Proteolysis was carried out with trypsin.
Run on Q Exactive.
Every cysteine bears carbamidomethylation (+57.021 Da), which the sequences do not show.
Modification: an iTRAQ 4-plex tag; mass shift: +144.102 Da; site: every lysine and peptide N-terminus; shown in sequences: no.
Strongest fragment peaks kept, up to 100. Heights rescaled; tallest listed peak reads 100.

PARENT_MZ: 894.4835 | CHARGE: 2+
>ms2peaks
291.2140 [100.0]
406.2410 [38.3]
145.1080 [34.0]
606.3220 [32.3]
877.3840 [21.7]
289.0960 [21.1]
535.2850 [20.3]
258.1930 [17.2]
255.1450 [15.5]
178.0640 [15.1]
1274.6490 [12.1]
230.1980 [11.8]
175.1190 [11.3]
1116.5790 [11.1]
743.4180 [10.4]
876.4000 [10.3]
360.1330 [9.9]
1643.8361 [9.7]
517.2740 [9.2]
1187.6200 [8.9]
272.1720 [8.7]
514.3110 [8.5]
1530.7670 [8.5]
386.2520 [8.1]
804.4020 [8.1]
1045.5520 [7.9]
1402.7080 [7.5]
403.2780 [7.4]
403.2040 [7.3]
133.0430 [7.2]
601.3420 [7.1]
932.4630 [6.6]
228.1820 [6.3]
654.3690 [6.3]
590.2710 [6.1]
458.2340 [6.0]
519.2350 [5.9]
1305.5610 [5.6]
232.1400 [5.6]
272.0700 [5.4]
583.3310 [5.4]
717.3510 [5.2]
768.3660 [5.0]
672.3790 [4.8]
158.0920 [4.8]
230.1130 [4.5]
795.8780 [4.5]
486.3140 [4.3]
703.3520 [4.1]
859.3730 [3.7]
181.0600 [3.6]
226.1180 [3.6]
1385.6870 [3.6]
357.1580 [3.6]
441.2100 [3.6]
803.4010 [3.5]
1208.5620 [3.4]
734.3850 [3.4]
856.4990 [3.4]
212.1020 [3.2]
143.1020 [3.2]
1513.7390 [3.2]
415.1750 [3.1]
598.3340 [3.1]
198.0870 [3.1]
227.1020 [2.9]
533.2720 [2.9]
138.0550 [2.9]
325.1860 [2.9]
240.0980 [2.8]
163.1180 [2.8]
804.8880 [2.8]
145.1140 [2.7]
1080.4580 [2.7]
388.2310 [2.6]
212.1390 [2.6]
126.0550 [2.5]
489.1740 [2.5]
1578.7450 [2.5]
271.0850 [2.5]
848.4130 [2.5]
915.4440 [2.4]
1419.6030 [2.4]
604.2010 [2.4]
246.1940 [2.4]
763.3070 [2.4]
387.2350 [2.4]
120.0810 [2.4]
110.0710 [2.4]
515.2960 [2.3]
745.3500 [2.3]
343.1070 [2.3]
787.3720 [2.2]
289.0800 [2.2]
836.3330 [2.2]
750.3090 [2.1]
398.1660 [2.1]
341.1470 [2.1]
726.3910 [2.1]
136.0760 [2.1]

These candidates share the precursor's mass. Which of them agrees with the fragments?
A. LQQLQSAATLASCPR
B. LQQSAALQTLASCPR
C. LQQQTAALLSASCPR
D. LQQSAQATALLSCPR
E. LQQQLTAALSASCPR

B; LQQSAALQTLASCPR.

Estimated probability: 99%
Fragment matches: 133.04 (imm(C(cam))), 145.11 (intact tag), 158.09 (y1-NH3), 175.12 (y1), 212.10 (internal SAA-H2O), 230.11 (internal SAA), 230.20 (a1), 255.15 (y2-NH3), 258.19 (b1), 272.17 (y2), 386.25 (b2), 415.18 (y3-NH3), 486.31 (a3), 514.31 (b3), 519.24 (y4), 583.33 (b4-H2O), 590.27 (y5), 601.34 (b4), 654.37 (b5-H2O), 672.38 (b5), 703.35 (y6), 726.39 (b6-NH3), 743.42 (b6), 787.37 (y7-NH3), 804.40 (y7), 856.50 (b7), 932.46 (y8), 1045.55 (y9), 1116.58 (y10), 1187.62 (y11), 1274.65 (y12), 1385.69 (y13-NH3), 1402.71 (y13), 1513.74 (y14-NH3), 1530.77 (y14)